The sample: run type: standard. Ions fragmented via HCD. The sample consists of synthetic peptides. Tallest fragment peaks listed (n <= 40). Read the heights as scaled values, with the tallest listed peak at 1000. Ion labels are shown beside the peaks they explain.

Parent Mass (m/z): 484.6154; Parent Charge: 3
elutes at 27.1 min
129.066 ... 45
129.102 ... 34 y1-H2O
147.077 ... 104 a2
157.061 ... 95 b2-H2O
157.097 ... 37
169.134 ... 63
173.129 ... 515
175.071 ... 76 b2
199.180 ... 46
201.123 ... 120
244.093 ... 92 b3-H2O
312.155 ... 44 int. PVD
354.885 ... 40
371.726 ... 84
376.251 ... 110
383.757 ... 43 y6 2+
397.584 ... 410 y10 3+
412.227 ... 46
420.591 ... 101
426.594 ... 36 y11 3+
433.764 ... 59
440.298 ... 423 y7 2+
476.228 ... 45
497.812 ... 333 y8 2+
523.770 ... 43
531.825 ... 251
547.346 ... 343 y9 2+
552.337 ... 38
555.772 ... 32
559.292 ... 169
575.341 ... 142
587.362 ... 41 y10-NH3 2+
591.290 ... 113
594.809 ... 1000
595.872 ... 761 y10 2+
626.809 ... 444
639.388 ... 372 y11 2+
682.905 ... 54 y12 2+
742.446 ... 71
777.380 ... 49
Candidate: SSSPVDLPLRPRK
P(correct): 0.99
Also possible: n/a
Mods: none | Molecular formula: C63H110N20O19 | Matched intensity: 47% | Bond coverage: 7 of 12 | Neutral mass: 1450.824 Da | Stretches of unproven order: P8-K13